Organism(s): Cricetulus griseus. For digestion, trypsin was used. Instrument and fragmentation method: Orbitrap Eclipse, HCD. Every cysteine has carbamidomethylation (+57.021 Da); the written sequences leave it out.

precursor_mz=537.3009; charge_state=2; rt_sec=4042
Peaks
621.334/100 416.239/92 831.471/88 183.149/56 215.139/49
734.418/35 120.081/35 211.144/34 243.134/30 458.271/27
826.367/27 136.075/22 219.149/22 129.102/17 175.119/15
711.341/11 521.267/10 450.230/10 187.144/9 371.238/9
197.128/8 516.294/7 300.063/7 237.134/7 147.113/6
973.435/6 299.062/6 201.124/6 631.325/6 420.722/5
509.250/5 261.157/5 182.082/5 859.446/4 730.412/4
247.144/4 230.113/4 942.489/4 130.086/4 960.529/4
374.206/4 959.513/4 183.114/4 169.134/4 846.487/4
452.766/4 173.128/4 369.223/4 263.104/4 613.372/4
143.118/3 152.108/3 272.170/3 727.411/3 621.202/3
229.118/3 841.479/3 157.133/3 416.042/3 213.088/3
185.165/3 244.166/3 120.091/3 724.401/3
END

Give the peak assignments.
175.119	y(1)
371.238	y(3)
458.271	y(4)
621.334	y(5)
734.418	y(6)
831.471	y(7)
416.239	y(7)^2
243.134	b(2)
215.139	a(2)
169.134	internal-PV-28
183.149	internal-PL-28
197.128	internal-PV
211.144	internal-PL
374.206	internal-PLY
136.075	imm(Y)

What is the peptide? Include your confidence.
LEPLYSPVR
ID confidence: 99%
Other contenders: none found

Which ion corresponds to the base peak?
The peak at m/z 621.334 belongs to y(5), i.e. the last 5 residues (YSPVR), charge 1+.

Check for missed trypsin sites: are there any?
None.

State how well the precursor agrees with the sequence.
That is an error of -4.1 ppm, since the calculated m/z is 537.3031.

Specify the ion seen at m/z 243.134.
The ion at m/z 243.134 is b(2), corresponding to the first 2 residues (LE), charge 1+.